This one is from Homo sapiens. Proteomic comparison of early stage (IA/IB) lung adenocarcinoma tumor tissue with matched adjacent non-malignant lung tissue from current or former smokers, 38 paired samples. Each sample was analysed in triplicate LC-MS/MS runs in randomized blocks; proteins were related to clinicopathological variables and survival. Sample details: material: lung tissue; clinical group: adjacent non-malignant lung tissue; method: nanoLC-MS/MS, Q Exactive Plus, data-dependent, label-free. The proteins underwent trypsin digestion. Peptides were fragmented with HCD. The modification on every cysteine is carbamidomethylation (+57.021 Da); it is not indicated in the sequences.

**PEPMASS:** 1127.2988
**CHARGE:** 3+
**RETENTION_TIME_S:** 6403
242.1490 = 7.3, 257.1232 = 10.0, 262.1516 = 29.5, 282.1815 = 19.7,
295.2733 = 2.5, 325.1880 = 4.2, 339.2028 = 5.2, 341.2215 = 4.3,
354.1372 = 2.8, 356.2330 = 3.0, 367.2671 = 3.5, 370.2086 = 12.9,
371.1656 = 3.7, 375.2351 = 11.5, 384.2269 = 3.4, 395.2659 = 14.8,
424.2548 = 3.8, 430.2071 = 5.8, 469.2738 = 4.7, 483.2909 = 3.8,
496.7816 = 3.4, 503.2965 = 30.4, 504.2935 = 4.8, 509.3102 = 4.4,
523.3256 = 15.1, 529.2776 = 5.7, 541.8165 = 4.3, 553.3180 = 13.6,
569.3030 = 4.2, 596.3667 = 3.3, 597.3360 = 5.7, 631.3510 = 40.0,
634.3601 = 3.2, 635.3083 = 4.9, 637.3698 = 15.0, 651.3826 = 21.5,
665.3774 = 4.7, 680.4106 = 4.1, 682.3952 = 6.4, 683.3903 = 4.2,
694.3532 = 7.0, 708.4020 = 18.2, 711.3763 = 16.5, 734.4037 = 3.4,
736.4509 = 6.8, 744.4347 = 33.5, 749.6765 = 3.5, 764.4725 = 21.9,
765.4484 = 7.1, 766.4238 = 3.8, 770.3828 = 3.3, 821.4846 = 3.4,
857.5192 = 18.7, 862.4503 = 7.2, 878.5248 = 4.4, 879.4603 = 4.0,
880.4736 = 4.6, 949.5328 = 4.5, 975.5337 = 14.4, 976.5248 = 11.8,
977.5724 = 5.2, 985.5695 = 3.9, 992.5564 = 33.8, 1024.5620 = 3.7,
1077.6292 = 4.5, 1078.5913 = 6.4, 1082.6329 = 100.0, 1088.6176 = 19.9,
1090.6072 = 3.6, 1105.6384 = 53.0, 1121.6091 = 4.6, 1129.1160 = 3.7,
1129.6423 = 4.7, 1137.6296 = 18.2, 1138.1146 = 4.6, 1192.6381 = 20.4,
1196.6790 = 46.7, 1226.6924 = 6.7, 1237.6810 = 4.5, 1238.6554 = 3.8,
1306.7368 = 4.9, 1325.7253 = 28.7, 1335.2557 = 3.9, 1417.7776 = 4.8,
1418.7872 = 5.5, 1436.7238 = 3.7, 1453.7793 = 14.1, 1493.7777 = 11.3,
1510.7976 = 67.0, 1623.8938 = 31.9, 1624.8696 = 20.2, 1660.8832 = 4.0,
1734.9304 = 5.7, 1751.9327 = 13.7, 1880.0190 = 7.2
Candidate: QVIQQNPALLPALLQQLGQENPQLLQQISR picked at isotope +1
Assignment confidence: 0.90
Modified residues: none
Theoretical neutral mass: 3377.8783 Da
Intensity explained: 73%
Taxon: Homo sapiens
Measured neutral mass: 3378.875 Da (M+1 peak)
Order not fixed by the main ion series: Q1-I3, P7-A8, P11-L14, S29-R30
What each peak is:
internal IQ 242.1490
internal QQ 257.1232
y2 262.1516
internal PAL 282.1815
internal PQL 339.2028
b3 341.2215
internal IQQ 370.2086
internal QQN 371.1656
y3 375.2351
internal PALL 395.2659
b4 469.2738
internal LLQQ 483.2909
y4 503.2965
internal PALLQ 523.3256
y9^2 541.8165
b5 597.3360
y5 631.3510
internal PALLQQ 651.3826
b6-NH3 694.3532
internal PQLLQQ 708.4020
b6 711.3763
y6 744.4347
y7 857.5192
b8-NH3 862.4503
b8 879.4603
b9-NH3 975.5337
y8 985.5695
b9 992.5564
y9 1082.6329
b10-NH3 1088.6176
b10 1105.6384
y20-NH3^2 1129.1160
y20^2 1137.6296
y10 1196.6790
y11 1325.7253
y12-NH3 1436.7238
y12 1453.7793
y13-NH3 1493.7777
y13 1510.7976
y14 1623.8938
y15-NH3 1734.9304
y15 1751.9327
y16 1880.0190